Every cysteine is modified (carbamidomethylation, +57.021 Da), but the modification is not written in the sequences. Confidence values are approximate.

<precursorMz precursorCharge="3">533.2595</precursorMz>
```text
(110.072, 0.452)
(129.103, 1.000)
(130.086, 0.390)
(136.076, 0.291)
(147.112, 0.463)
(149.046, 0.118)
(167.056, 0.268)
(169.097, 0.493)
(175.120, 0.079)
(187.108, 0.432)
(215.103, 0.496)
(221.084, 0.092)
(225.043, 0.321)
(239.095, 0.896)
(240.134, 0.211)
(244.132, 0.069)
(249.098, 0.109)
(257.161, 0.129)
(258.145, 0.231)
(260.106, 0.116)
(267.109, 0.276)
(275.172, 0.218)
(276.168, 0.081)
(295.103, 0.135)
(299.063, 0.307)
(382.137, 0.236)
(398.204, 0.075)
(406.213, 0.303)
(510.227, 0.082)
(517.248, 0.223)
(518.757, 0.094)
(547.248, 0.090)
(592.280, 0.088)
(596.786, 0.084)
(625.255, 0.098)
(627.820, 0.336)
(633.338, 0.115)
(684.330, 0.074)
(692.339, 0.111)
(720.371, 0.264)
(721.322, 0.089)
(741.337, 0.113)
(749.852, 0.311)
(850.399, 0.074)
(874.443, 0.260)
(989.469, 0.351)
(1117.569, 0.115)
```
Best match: VDEHKDGPSVQMQK 99%
Modifications: none | Molecular formula: C66H108N20O24S | Calculated monoisotopic mass: 1596.7566 Da | Cleavages seen: 11 of 13 | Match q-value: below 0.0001 | Order not shown by the fragments: G7-P8, V10-Q11
Matched peaks:
| m/z | ion |
|---|---|
| 147.112 | y1 |
| 275.172 | y2 |
| 406.213 | y3 |
| 633.338 | y5 |
| 720.371 | y6 |
| 874.443 | y8 |
| 989.469 | y9 |
| 1117.569 | y10 |
| 627.820 | y11(2+) |
| 692.339 | y12(2+) |
| 749.852 | y13(2+) |
| 215.103 | b2 |
| 596.786 | b11(2+) |
| 129.103 | y1-18 |
| 130.086 | y1-17 |
| 257.161 | y2-18 |
| 258.145 | y2-17 |
| 517.248 | y4-17 |
| 741.337 | y13-17(2+) |
| 592.280 | b5-17 |
| 187.108 | a2 |
| 244.132 | int KD |
| 249.098 | int EH-18 |
| 260.106 | int QM |
| 267.109 | int EH |
| 382.137 | int DEH |
| 398.204 | int KDGP |
| 110.072 | imm. H |

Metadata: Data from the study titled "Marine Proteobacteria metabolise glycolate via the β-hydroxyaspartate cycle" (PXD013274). The specimen is from Paracoccus denitrificans PD1222. Experimental condition: strain: PD1222; material: cells; time: mid-exponential phase; extract: SDS lysate, tryptic peptides (SP3). The digestion used trypsin. For these measurements the instrument was Q Exactive.